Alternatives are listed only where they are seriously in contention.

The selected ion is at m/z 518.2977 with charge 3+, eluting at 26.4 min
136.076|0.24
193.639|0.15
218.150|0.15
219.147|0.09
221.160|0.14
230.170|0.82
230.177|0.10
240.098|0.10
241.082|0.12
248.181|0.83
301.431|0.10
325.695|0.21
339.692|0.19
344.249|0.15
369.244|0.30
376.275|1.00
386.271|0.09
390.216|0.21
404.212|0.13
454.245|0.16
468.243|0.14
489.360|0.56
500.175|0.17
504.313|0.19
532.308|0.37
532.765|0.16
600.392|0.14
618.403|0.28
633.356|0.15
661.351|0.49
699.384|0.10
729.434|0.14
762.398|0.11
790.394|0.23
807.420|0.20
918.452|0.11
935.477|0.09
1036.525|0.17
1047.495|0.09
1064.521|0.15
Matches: {"[TMT6plex]-RYEEQELK[TMT6plex]": "99%"}
Modified residues: a TMT 6/10/11-plex tag on the N-terminus and a TMT 6/10/11-plex tag on K8 | Formula: C63[13C]8H115N15[15N]2O21 | Theoretical neutral mass: 1551.8663 Da | Mass error: +3.2 ppm | Bond coverage: 6 of 7 | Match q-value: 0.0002 | Protein match: Zinc finger CCCH domain-containing protein 13 (Zc3h13, E9Q784) | Protein positions: 980-987 | Taxon: Mus musculus | Observed mass: 1551.871 Da | Residues whose order the peaks leave open: Y2-E3
Fragment matches: Imm-Y = 136.076, b1++ = 193.639, cleaved tag = 230.170, b3++ = 339.692, y1 = 376.275, b1 = 386.271, b4++ = 404.212, b5++ = 468.243, y2 = 489.360, b2-NH3 = 532.308, b6++ = 532.765, y3-H2O = 600.392, y3 = 618.403, b3-NH3 = 661.351, y4-NH3 = 729.434, b4-NH3 = 790.394, b4 = 807.420, b5-NH3 = 918.452, b5 = 935.477, a6 = 1036.525, b6-NH3 = 1047.495, b6 = 1064.521

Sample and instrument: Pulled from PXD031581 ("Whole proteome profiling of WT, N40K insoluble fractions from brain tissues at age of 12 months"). The material is from Mus musculus. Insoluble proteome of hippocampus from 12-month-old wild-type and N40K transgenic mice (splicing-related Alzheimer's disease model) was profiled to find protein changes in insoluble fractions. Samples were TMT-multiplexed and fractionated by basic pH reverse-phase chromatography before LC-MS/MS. Sample conditions: run type: fraction series; material: hippocampus; time: 12 months of age; extract: RIPA-insoluble fraction (8 M urea, 2% SDS); tmt mix: wild type and N40K transgenic; fraction: 30. The proteins underwent trypsin digestion. The fragmentation method was HCD, and the measurements were made on Q Exactive HF.